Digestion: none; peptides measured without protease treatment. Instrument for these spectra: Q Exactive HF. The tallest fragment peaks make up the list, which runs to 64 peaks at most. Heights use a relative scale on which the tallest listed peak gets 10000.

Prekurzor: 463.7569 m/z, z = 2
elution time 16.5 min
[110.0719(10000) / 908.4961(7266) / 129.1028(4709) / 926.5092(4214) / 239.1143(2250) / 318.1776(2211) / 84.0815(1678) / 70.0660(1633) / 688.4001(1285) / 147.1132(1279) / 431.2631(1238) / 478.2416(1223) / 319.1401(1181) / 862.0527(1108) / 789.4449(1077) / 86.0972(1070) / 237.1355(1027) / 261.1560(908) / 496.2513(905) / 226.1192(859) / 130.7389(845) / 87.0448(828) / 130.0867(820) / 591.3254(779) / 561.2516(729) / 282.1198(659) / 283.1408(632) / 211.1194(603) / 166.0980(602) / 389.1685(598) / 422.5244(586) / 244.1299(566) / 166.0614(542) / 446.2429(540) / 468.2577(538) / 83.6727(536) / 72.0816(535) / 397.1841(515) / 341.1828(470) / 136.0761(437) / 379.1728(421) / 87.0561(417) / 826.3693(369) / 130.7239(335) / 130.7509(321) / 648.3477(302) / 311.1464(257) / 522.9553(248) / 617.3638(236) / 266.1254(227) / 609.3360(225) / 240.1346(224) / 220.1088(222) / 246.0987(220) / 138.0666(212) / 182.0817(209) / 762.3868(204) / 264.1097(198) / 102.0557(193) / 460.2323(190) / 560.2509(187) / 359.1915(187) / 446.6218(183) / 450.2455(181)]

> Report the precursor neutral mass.
925.499 Da, found by subtracting 1.00728 from the m/z and multiplying the difference by 2.

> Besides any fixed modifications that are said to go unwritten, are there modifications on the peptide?
The answer is no.

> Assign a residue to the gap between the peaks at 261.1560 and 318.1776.
The separation is 57.0216, consistent with glycine (G) at residue mass 57.0215.

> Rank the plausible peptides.
HTASVIGNK
Posterior probability: 0.99

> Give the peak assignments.
- 72.0816: imm V
- 84.0815: imm K-NH3
- 86.0972: imm L/I
- 87.0561: imm N
- 110.0719: imm H
- 129.1028: y1-H2O
- 130.0867: y1-NH3
- 147.1132: y1
- 211.1194: a2
- 239.1143: b2
- 244.1299: y2-NH3
- 261.1560: y2
- 318.1776: y3
- 359.1915: internal TASV
- 379.1728: b4-H2O
- 397.1841: b4
- 431.2631: y4
- 468.2577: a5
- 478.2416: b5-H2O
- 496.2513: b5
- 591.3254: b6-H2O
- 609.3360: b6
- 617.3638: y6
- 648.3477: b7-H2O
- 688.4001: y7
- 762.3868: b8-H2O
- 789.4449: y8
- 926.5092: prec

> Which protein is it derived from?
Host cell factor 2 (HCFC2, Q9Y5Z7), residues 248 to 256.